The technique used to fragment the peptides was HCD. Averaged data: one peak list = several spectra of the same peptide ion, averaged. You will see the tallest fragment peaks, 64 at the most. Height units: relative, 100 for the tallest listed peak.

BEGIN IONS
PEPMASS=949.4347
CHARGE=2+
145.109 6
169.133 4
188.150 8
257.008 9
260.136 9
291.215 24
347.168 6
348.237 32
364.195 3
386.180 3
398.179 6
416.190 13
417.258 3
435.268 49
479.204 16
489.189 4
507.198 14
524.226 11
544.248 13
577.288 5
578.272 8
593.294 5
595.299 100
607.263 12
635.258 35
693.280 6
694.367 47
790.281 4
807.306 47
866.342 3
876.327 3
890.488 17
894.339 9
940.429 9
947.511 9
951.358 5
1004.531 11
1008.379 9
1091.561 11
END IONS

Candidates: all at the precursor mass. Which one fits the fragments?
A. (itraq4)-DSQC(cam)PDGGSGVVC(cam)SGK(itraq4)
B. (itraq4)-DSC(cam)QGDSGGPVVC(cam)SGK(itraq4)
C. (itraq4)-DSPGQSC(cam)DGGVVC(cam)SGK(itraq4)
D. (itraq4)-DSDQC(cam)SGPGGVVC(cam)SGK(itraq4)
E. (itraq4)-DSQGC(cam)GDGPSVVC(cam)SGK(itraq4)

Final answer: B, (itraq4)-DSC(cam)QGDSGGPVVC(cam)SGK(itraq4). The matched b and y ions number 8 for A, 17 for B, 7 for C, 9 for D and 7 for E.

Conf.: very high, 99%
Matched peaks: [(291.215, "y1"), (348.237, "y2"), (435.268, "y3"), (595.299, "y4"), (694.367, "y5"), (890.488, "y7"), (947.511, "y8"), (1004.531, "y9"), (1091.561, "y10"), (260.136, "b1"), (347.168, "b2"), (507.198, "b3"), (635.258, "b4"), (807.306, "b6"), (894.339, "b7"), (951.358, "b8"), (1008.379, "b9"), (417.258, "y3-H2O"), (577.288, "y4-H2O"), (578.272, "y4-NH3"), (489.189, "b3-H2O"), (790.281, "b6-NH3"), (876.327, "b7-H2O"), (479.204, "a3"), (607.263, "a4"), (866.342, "a7"), (940.429, "precursor-H2O++"), (145.109, "whole tag")]